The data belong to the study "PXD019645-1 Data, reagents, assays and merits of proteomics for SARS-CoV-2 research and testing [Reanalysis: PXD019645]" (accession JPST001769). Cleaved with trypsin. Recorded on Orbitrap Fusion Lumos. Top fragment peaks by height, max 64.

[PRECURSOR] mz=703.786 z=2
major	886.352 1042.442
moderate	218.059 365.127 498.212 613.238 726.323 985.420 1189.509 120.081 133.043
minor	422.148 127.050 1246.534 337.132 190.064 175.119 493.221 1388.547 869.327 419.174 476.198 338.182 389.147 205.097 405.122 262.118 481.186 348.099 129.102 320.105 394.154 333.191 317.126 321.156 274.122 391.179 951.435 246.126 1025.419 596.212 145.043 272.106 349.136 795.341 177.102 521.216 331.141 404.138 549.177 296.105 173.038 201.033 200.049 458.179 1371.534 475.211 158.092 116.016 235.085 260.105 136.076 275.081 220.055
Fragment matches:
175.119  y_1
338.182  y_2
498.212  y_3
613.238  y_4
726.323  y_5
886.352  y_6
985.420  y_7
1042.442  y_8
1189.509  y_9
1246.534  y_10
218.059  b_2
365.127  b_3
422.148  b_4
521.216  b_5
158.092  y_1-NH3
321.156  y_2-NH3
481.186  y_3-NH3
596.212  y_4-NH3
869.327  y_6-NH3
1025.419  y_8-NH3
200.049  b_2-H2O
404.138  b_4-H2O
133.043  a_1
190.064  a_2
337.132  a_3
394.154  a_4
493.221  a_5
177.102  int(GF-CO)
205.097  int(GF)
246.126  int(C[Carbamidomethyl]L-CO)
260.105  int(VC[Carbamidomethyl])
262.118  int(GFG)
274.122  int(C[Carbamidomethyl]L)
317.126  int(GVC[Carbamidomethyl])
389.147  int(C[Carbamidomethyl]LD)
549.177  int(C[Carbamidomethyl]LDC[Carbamidomethyl])
120.081  imm. F
136.076  imm. Y
Proposed sequence: C[Carbamidomethyl]GFGVC[Carbamidomethyl]LDC[Carbamidomethyl]YR
Posterior probability: 0.99
Modifications: carbamidomethylation on C1, carbamidomethylation on C6 and carbamidomethylation on C9; Monoisotopic mass: 1405.5577 Da; Bond coverage: 10 of 10; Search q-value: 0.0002; Measured neutral mass: 1405.557 Da